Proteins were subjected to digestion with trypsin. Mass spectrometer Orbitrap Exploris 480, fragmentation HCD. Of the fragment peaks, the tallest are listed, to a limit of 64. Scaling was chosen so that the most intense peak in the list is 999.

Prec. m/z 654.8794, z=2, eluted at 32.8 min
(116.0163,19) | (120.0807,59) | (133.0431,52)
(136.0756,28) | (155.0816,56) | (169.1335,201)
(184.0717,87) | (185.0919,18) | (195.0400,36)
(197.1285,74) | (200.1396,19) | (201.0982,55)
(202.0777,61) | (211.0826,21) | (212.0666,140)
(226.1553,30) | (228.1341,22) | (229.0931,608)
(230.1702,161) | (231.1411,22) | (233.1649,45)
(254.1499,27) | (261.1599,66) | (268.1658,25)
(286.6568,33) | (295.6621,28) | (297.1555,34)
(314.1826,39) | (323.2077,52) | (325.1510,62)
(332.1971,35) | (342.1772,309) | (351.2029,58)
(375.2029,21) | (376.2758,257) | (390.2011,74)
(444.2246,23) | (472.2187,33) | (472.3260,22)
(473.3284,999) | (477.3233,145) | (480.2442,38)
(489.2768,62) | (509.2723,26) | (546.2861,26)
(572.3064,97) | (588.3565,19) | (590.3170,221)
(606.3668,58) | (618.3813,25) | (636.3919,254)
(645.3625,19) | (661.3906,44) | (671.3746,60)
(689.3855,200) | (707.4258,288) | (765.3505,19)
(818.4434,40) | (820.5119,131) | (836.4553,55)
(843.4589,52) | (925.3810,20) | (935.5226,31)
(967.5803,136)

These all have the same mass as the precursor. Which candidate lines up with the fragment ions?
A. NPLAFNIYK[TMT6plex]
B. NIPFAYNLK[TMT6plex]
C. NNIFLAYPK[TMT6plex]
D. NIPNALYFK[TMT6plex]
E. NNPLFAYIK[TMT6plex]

The answer is C. Compare the matched b and y ions: 1 for A, 2 for B, 8 for C, 2 for D and 2 for E.

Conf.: secure, 99%
Peaks accounted for: 376.2758 is y1; 473.3284 is y2; 636.3919 is y3; 707.4258 is y4; 820.5119 is y5; 967.5803 is y6; 229.0931 is b2; 342.1772 is b3; 618.3813 is y3-H2O; 211.0826 is b2-H2O; 212.0666 is b2-NH3; 325.1510 is b3-NH3; 472.2187 is b4-NH3; 201.0982 is a2; 314.1826 is a3; 200.1396 is internal NI-CO; 228.1341 is internal NI; 233.1649 is internal IF-CO; 261.1599 is internal IF; 332.1971 is internal FLA; 375.2029 is internal NIF; 120.0807 is immonium F; 136.0756 is immonium Y; 230.1702 is whole tag